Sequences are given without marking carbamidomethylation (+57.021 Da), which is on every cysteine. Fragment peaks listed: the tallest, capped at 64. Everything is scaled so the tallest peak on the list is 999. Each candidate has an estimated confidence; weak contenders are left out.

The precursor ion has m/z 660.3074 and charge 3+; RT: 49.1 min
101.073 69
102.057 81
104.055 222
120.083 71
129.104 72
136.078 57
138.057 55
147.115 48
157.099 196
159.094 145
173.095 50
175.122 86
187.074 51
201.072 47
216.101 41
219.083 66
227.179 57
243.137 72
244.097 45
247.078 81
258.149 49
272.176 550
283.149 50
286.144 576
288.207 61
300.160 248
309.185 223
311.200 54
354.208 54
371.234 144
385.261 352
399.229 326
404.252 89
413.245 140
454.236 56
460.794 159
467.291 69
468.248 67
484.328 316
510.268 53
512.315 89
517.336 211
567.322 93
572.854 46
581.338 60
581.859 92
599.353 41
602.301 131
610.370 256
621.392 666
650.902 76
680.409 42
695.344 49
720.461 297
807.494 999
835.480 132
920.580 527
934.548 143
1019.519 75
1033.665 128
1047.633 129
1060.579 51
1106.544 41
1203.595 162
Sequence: MDQTNWPSEWQDKWK
Probability: 0.90
Lower-ranked matches: none
Elemental formula: C89H123N23O27S; Mass error: +16.4 ppm; Share of listed intensity explained: 12%; Backbone bonds with an ion: 5 of 14; Protein match: ATP-dependent helicase (BTBSAS_10292, A0A1D2L254); Residues: 1-15; Taxon: Brochothrix thermosphacta; Neutral mass: 1977.900 Da; Order taken from the database: M1-D2, Q3-N5, S8-W14
Matched peaks: y1 = 147.115 | y8 = 1106.544 | y9 = 1203.595 | y9^2 = 602.301 | y10^2 = 695.344 | b2 = 247.078 | y1-H2O = 129.104 | a2 = 219.083 | Q immonium = 101.073 | E immonium = 102.057 | M immonium = 104.055 | W immonium = 159.094

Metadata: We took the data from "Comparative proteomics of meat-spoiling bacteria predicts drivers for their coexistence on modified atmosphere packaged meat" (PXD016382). Five meat-spoiling bacteria (Brochothrix thermosphacta and four lactic acid bacteria of the genera Carnobacterium and Leuconostoc) were grown in a meat simulation medium under constant aeration with air, 100% N2, 30% CO2/70% O2 or 30% CO2/70% N2. The study asks how oxygen and carbon dioxide reshape each species' proteome, using label-free quantitative proteomics of exponential-phase cells from triplicate cultures. Recorded for this sample: material: bacterial cells; medium: meat simulation medium; time: exponential growth phase. Enzymatic digestion was performed using trypsin. The measurements used Q Exactive HF-X as the mass spectrometer and HCD for fragmentation.